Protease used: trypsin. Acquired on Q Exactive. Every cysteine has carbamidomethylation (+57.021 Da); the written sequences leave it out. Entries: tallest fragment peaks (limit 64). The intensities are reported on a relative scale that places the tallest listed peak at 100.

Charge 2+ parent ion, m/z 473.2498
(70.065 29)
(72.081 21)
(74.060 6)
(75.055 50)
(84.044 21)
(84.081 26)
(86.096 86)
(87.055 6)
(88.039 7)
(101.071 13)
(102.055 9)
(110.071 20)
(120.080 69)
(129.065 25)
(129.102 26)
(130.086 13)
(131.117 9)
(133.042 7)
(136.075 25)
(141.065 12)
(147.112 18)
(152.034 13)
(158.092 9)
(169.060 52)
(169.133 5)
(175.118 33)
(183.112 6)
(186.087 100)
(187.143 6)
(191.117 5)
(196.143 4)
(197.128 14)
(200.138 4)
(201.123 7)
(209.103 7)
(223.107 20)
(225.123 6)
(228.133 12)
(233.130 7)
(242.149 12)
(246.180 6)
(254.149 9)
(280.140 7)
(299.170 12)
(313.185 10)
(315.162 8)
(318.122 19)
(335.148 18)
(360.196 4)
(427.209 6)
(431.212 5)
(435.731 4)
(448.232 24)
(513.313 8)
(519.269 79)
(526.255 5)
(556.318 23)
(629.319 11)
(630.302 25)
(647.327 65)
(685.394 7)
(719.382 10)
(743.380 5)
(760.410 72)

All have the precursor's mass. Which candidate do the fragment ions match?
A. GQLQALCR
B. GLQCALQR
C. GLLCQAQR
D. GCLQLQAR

A, sequence GQLQALCR.

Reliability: near certain, 99%
Fragment assignments:
- y(1), 175.118
- y(2), 335.148
- y(3), 448.232
- y(4), 519.269
- y(5), 647.327
- y(6), 760.410
- b(2), 186.087
- b(3), 299.170
- y(2)-NH3, 318.122
- y(5)-NH3, 630.302
- y(6)-NH3, 743.380
- b(2)-NH3, 169.060
- a(2), 158.092
- int. QL, 242.149
- int. LQA, 313.185
- imm Q-NH3, 84.044
- imm L/I, 86.096
- imm Q, 101.071
- imm C(cam), 133.042